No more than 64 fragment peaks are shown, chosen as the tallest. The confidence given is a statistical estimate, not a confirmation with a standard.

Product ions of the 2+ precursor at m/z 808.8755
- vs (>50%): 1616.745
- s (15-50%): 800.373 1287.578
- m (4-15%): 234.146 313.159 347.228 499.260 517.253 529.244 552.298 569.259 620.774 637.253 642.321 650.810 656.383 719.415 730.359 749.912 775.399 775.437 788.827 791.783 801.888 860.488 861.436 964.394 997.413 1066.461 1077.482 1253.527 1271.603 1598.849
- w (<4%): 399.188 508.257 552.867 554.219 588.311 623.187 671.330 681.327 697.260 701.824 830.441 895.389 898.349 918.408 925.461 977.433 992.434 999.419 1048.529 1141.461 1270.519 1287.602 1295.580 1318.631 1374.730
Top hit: ETVSEESNVLC[Carbamidomethyl]LSK plus a sodium ion in place of a proton (+21.982 Da), site not determined [40%]
Peak labels:
- y(2), 234.146
- y(3), 347.228
- b(4)-H2O, 399.188
- b(6), 697.260
- y(6), 719.415
- precursor-NH3++, 800.373
- b(8), 898.349
- b(9), 997.413
- b(11), 1270.519
- y(11), 1287.578
- precursor, 1616.745

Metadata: The sample was obtained from Homo sapiens. The digestion used trypsin. Analysis was carried out on timsTOF Pro. Multiply charged fragments may be listed at their singly charged m/z, since the data were charge-deconvoluted.